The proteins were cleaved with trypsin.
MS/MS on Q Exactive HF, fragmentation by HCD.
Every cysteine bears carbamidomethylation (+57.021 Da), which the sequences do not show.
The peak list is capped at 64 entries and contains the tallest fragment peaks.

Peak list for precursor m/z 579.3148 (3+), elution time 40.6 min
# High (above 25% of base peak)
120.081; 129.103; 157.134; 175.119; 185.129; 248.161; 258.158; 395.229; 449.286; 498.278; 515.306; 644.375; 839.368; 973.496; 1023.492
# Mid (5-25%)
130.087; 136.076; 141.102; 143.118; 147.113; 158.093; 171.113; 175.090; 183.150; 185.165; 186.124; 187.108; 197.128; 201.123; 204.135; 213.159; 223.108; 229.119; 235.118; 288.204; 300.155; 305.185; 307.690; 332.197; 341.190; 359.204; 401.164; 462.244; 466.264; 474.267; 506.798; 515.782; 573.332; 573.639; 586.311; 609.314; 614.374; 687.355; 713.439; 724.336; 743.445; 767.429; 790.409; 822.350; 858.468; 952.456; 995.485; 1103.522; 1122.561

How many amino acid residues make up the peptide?
15 amino acid residues.

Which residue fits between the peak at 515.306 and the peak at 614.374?
For a gap of 99.068, the match is valine (V), with residue mass 99.068.

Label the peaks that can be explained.
175.12: y1 +R; 515.31: y4 +PSR; 258.16: y4++; 614.37: y5 +V; 307.69: y5++; 713.44: y6 +V; 449.29: y8++ +IA; 506.80: y9++ +D; 790.41: y14++; 462.24: b4; 609.31: b5 +F; 724.34: b6 +D; 839.37: b7 +D; 952.46: b8 +I; 1023.49: b9 +A; 1122.56: b10 +V; 158.09: y1-NH3; 498.28: y4-NH3; 822.35: b7-NH3; 573.64: prec-NH3+++; 143.12: int. AV-CO; 157.13: int. IA-CO; 171.11: int. AV; 185.13: int. IA; 197.13: int. VP; 201.12: int. DI-CO; 229.12: int. DI; 300.16: int. DIA; 120.08: imm. F; 136.08: imm. Y

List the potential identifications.
RAYAFDDIAVVPSRR
Chance of being right: 99%

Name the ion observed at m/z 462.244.
That's b4 at m/z 462.244, in other words the first 4 residues (RAYA), charge 1+.

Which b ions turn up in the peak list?
b4, b5, b6, b7, b8, b9 and b10.

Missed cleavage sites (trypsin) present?
Missed after R1 and R14; count 2.